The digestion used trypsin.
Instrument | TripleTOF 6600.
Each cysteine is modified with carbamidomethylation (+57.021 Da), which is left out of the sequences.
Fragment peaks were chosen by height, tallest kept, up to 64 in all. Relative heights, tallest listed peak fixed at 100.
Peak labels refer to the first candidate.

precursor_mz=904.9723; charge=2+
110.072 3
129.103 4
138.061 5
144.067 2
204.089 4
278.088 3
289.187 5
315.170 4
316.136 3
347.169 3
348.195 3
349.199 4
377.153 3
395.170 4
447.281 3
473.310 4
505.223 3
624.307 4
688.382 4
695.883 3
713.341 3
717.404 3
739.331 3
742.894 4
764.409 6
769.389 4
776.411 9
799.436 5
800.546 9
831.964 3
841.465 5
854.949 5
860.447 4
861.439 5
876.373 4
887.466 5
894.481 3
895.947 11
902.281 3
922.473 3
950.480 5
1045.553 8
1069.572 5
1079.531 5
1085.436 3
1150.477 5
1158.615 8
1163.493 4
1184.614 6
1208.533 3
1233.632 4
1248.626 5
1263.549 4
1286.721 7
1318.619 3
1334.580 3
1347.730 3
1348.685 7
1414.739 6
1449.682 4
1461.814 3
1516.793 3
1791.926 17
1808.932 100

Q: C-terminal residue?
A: Lysine, symbol K.

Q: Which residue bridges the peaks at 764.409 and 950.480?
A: That is a gap of 186.071, so it matches tryptophan (W) (residue mass 186.079).

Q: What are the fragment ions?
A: y3+ (289.187) | y5+ (473.310) | y10+ (1158.615) | y11+ (1286.721) | y13++ (776.411) | b3+ (395.170) | b6+ (764.409) | b7+ (950.480) | b8+ (1079.531) | y1-H2O+ (129.103) | b3-H2O+ (377.153) | b4-H2O+ (505.223) | b10-H2O+ (1318.619) | precursor+ (1808.932) | Imm-H (110.072)

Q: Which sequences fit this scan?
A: EQHQKLWEEQLAAAK (confident)

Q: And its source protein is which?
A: Glucosidase 2 subunit beta (PRKCSH, P14314, Homo sapiens), residues 192 to 206.

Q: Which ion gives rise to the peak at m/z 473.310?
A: Peak at m/z 473.310, assigned y5+: the last 5 residues (LAAAK), charge 1+.